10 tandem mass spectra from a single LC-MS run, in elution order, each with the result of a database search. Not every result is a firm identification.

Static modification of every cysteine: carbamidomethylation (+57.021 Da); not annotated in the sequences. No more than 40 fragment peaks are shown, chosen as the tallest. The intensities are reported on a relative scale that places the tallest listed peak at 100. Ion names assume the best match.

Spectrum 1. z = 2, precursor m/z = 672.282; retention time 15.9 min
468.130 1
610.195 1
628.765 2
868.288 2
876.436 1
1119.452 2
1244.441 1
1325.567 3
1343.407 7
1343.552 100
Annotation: 468.130 (b3) | 610.195 (b5) | 628.765 (y10^2) | 868.288 (b7) | 876.436 (y8) | 1119.452 (y9) | 1343.552 (parent)
Best candidate: SHY[Phospho]AAEEISEK
Est. probability: 0.90
Modifications: phosphorylation on Y3 | Cleavages seen: 5 of 10 | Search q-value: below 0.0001 | From protein: Spectrin beta chain, non-erythrocytic 2 (SPTBN2, O15020) | Residues: 1977-1987 | Precursor neutral mass: 1342.549 Da

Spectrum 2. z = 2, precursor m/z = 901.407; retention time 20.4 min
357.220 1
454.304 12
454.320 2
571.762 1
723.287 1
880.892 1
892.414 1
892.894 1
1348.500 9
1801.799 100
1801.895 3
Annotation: 454.304 (y4) | 571.762 (y9^2) | 723.287 (b12^2) | 892.414 (parent-H2O^2) | 892.894 (parent-NH3^2) | 1348.500 (b11) | 1801.799 (parent)
Best candidate: SSQEEVRSY[Phospho]SDPPLK
Est. probability: 0.25
Other contenders: SSQEEVRSYS[Phospho]DPPLK (confidence 0.15); SSQEEVRS[Phospho]YSDPPLK (confidence 0.10)
The site of the modification is ambiguous.
Precursor neutral mass: 1800.799 Da

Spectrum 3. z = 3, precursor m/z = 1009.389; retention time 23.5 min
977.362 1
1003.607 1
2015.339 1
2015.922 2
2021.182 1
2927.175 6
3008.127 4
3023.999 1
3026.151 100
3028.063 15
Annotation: 3026.151 (parent)
Best candidate: KDEETEESEY[Phospho]DSEHENS[Phospho]EPVTNIR
Est. probability: 0.10
Other contenders: KDEETEESEY[Phospho]DSEHENSEPVT[Phospho]NIR (confidence 0.05); KDEETEESEYDSEHENS[Phospho]EPVT[Phospho]NIR (confidence 0.05); KDEETEES[Phospho]EYDSEHENS[Phospho]EPVTNIR (confidence 0.05)
The site of the modification is ambiguous.
Precursor neutral mass: 3025.145 Da

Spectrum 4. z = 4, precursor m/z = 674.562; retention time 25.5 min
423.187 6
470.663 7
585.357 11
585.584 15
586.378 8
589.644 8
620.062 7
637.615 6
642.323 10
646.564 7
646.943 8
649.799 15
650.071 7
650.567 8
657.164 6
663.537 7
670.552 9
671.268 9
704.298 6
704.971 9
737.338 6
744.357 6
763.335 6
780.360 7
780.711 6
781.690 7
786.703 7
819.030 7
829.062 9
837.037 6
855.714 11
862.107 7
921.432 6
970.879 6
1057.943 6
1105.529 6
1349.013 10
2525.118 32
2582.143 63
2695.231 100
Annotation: 585.357 (y5) | 646.943 (b18^3) | 650.071 (parent-H3PO4^4) | 704.298 (b20^3) | 737.338 (b14^2) | 780.360 (y21^3) | 1105.529 (y20^2) | 2525.118 (y23) | 2582.143 (y24) | 2695.231 (parent)
Best candidate: LGADESEEEGRRGSLS[Phospho]NAGDPEIVK
Est. probability: 0.80
Precursor neutral mass: 2694.219 Da

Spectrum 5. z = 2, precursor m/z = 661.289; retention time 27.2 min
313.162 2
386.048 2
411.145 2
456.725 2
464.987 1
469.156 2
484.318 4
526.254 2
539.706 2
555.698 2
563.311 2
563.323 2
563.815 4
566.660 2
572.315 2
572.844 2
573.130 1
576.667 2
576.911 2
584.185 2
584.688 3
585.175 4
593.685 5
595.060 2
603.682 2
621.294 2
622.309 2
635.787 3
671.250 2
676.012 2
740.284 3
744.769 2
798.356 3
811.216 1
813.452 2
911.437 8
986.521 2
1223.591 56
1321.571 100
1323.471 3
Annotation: 313.162 (b3-H3PO4) | 411.145 (b3) | 484.318 (y4) | 671.250 (b5) | 740.284 (b6-H3PO4) | 813.452 (y7-H3PO4) | 911.437 (y7) | 1321.571 (parent)
Best candidate: SRS[Phospho]PYS[Phospho]PVLR
Est. probability: 0.60
Other contenders: S[Phospho]RSPYS[Phospho]PVLR (confidence 0.25)
The site of the modification is ambiguous.
From protein: Cyclin-dependent kinase 13 (CDK13, Q14004) | Residues: 395-404 | Precursor neutral mass: 1320.563 Da

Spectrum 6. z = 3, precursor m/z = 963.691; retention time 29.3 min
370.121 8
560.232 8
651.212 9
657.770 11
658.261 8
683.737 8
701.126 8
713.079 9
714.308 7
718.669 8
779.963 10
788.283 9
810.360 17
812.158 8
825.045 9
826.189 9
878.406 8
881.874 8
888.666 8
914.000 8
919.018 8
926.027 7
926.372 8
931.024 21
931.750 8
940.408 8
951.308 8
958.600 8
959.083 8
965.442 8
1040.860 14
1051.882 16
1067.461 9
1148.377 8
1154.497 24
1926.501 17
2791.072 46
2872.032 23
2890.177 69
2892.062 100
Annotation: 657.770 (y11^2) | 714.308 (y12^2) | 788.283 (b6) | 810.360 (y7) | 931.024 (parent-H3PO4^3) | 1067.461 (y9) | 1148.377 (b18^2) | 1154.497 (y10)
Best candidate: SKDY[Phospho]DVY[Phospho]SDNDICSQESEDNFAK
Est. probability: 0.60
Other contenders: S[Phospho]KDYDVY[Phospho]SDNDICSQESEDNFAK (confidence 0.15); SKDY[Phospho]DVYS[Phospho]DNDICSQESEDNFAK (confidence 0.10)
The site of the modification is ambiguous.
From protein: Zinc finger CCCH domain-containing protein 8 (ZC3H8, Q8N5P1) | Residues: 70-92 | Precursor neutral mass: 2888.051 Da

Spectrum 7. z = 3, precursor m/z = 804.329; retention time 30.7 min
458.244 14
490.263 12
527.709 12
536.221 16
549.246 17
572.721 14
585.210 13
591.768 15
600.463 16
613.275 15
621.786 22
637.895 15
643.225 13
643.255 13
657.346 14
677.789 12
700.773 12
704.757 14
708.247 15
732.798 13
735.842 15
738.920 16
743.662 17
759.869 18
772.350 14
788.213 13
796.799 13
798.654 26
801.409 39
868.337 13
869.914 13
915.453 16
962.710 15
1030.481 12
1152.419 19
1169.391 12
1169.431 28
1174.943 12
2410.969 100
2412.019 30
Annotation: 490.263 (y4) | 585.210 (b9^2) | 613.275 (y11-NH3^2) | 621.786 (y11^2) | 677.789 (y12-NH3^2) | 798.654 (parent-NH3^3) | 801.409 (y7) | 915.453 (y8) | 1030.481 (y9) | 1169.431 (b9) | 2410.969 (parent)
Best candidate: QHY[Phospho]LSSEDEPDDNPDVLDSR
Est. probability: 0.70
Other contenders: QHYLS[Phospho]SEDEPDDNPDVLDSR (confidence 0.10); QHYLSS[Phospho]EDEPDDNPDVLDSR (confidence 0.10)
The site of the modification is ambiguous.
From protein: Biorientation of chromosomes in cell division protein 1-like 1 (BOD1L1, Q8NFC6) | Residues: 2775-2794 | Precursor neutral mass: 2409.965 Da

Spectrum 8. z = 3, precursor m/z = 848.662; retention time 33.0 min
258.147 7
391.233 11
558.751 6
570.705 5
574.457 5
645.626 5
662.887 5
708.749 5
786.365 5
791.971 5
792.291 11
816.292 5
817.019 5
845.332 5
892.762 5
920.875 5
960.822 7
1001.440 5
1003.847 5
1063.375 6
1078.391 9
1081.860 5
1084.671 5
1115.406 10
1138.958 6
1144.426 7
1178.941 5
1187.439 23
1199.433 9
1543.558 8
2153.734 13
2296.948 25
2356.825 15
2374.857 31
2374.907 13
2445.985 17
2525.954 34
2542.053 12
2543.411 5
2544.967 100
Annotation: 258.147 (b3) | 391.233 (y3) | 570.705 (b10^2) | 920.875 (y16-H2O^2) | 1001.440 (y8) | 1003.847 (b18^2) | 1115.406 (y18^2) | 1178.941 (y20-NH3^2) | 1187.439 (y20^2) | 1199.433 (b21^2) | 1543.558 (b14) | 2153.734 (b19) | 2356.825 (y20-NH3)
Best candidate: AVSGY[Phospho]QSHDDSSDNSECSFPFK
Est. probability: 0.75
Other contenders: AVSGYQS[Phospho]HDDSSDNSECSFPFK (confidence 0.10)
The site of the modification is ambiguous.
From protein: Zinc finger MYM-type protein 2 (ZMYM2, Q9UBW7) | Residues: 1050-1071 | Precursor neutral mass: 2542.964 Da

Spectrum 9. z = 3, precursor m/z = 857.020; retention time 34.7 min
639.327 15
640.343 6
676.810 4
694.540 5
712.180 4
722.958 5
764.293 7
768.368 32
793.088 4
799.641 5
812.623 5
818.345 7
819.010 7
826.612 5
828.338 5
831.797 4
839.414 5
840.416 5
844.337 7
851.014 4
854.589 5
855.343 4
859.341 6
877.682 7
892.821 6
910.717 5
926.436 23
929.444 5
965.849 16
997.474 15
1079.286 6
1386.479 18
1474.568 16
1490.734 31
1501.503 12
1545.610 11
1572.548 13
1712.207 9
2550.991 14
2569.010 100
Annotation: 639.327 (y5) | 768.368 (y6) | 839.414 (y7) | 851.014 (parent-H2O^3) | 926.436 (y8) | 965.849 (b18^2) | 997.474 (y9) | 1079.286 (b9) | 1386.479 (b12) | 1474.568 (b14-H3PO4) | 1490.734 (y14) | 1501.503 (b13) | 1545.610 (b15-H3PO4) | 1572.548 (b14) | 2569.010 (parent)
Best candidate: TATCHS[Phospho]SSS[Phospho]PPIDAASAEPYGFR
Est. probability: 0.15
Other contenders: TATCHSS[Phospho]SS[Phospho]PPIDAASAEPYGFR (confidence 0.15); T[Phospho]ATCHSSSS[Phospho]PPIDAASAEPYGFR (confidence 0.10); TAT[Phospho]CHSSSS[Phospho]PPIDAASAEPYGFR (confidence 0.05)
The site of the modification is ambiguous.
Precursor neutral mass: 2568.038 Da

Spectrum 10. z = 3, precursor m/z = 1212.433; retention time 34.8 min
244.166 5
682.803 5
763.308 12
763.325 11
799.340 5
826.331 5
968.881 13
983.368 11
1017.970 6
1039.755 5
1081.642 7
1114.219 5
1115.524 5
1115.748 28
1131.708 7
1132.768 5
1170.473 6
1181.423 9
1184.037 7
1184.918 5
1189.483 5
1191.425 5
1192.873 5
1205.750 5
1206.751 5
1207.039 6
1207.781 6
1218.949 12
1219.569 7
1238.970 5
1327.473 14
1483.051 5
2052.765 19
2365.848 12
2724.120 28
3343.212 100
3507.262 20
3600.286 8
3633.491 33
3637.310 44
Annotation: 244.166 (y2) | 763.325 (y13^2) | 968.881 (y16^2) | 983.368 (b8) | 1181.423 (b10-H2O) | 1218.949 (y20^2) | 2365.848 (y19) | 3343.212 (y28)
Best candidate: [Acetyl]-SYPADDYESEAAY[Phospho]DPY[Phospho]AYPSDYDMHTGDPK
Est. probability: 0.30
Other contenders: [Acetyl]-SYPADDYESEAAY[Phospho]DPYAYPSDY[Phospho]DMHTGDPK (confidence 0.15); [Acetyl]-SYPADDYESEAAY[Phospho]DPYAY[Phospho]PSDYDMHTGDPK (confidence 0.10)
The site of the modification is ambiguous.
Precursor neutral mass: 3634.277 Da

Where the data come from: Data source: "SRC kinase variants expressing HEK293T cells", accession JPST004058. The sample comes from Homo sapiens. The peptides result from digestion with trypsin.